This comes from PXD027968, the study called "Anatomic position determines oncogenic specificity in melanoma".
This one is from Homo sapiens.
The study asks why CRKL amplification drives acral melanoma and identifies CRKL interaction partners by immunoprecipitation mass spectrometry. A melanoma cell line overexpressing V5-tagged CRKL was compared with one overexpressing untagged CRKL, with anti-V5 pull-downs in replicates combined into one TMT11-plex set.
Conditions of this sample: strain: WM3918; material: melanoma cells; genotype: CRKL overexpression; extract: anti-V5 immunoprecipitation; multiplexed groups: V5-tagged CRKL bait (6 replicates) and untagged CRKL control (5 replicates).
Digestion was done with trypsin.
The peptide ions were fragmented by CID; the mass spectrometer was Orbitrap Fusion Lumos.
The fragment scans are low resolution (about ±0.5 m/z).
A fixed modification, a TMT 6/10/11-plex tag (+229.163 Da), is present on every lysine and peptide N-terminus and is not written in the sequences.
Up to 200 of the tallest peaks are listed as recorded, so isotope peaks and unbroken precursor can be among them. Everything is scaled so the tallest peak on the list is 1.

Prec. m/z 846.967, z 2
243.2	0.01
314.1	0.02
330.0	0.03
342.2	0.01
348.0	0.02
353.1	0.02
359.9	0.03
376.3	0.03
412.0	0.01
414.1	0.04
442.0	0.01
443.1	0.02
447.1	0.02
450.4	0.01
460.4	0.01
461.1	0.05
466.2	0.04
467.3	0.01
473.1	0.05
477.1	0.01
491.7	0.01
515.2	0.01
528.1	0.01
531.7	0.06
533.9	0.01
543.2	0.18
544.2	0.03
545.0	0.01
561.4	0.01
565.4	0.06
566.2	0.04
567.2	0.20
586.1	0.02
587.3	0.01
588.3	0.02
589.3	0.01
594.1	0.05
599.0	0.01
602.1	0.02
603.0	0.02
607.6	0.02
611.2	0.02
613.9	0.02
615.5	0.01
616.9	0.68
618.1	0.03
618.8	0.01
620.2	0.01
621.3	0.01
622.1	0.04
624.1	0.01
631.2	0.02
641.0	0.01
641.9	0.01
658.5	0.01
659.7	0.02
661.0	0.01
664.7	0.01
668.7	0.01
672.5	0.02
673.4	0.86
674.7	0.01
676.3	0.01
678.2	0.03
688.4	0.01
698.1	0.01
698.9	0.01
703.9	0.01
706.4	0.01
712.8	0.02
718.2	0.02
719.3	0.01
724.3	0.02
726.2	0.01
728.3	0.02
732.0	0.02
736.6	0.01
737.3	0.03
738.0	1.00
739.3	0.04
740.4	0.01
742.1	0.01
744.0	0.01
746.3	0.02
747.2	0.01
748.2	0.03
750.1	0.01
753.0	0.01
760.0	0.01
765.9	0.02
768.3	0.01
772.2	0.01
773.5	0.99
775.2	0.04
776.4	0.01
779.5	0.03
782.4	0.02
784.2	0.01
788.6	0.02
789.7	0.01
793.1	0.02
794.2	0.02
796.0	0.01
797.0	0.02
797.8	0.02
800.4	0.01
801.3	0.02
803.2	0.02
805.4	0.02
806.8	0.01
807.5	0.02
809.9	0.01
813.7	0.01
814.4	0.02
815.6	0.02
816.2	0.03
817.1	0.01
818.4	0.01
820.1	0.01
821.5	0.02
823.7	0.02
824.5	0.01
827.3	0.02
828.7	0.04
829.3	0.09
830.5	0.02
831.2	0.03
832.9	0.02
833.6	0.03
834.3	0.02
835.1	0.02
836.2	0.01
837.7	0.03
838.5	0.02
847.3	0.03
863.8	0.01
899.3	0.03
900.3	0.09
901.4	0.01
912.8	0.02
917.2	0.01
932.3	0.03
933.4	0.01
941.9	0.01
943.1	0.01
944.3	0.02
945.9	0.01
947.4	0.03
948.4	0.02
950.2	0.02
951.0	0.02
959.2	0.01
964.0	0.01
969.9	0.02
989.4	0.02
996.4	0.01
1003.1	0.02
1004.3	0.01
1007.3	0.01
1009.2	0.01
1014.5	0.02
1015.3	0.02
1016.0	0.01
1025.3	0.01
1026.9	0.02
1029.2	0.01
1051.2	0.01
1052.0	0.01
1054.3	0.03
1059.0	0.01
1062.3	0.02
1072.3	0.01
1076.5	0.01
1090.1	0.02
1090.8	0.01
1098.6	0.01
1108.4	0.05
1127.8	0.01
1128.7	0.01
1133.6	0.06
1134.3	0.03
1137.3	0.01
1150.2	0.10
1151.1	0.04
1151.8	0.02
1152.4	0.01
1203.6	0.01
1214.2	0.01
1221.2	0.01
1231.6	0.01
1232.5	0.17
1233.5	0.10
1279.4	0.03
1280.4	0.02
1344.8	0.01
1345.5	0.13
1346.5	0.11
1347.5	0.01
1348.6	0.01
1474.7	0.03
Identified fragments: 348.0 = y(3)+ | 461.1 = y(4)+ | 746.3 = y(7)+ | 1150.2 = y(11)+ | 1279.4 = y(12)+ | 414.1 = b(2)+ | 543.2 = b(3)+ | 737.3 = b(5)+ | 834.3 = b(6)+ | 947.4 = b(7)+ | 1133.6 = b(9)+ | 1232.5 = b(10)+ | 1345.5 = b(11)+ | 1474.7 = b(12)+ | 330.0 = y(3)-H2O+ | 443.1 = y(4)-H2O+ | 622.1 = b(4)-H2O+ | 816.2 = b(6)-H2O+ | 544.2 = b(3)+ M+1 | 747.2 = y(7)+ M+1 | 817.1 = b(6)-H2O+ M+1 | 948.4 = b(7)+ M+1 | 1151.1 = y(11)+ M+1 | 1233.5 = b(10)+ M+1 | 1280.4 = y(12)+ M+1 | 1346.5 = b(11)+ M+1
Top hit: AIEPPPLDAVIEAE (90%)
Modified residues: only the fixed ones
Molecular formula: C74[13C]4H126N15[15N]O25
Calculated monoisotopic mass: 1691.9185 Da
Share of listed intensity explained: 17%
Cleavages seen: 9 of 13
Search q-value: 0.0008
Protein match: ATP-dependent RNA helicase A (DHX9, Q08211)
Location: 820-833
Species: Homo sapiens
Order not shown by the fragments: A1-I2, D8-A9, A13-E14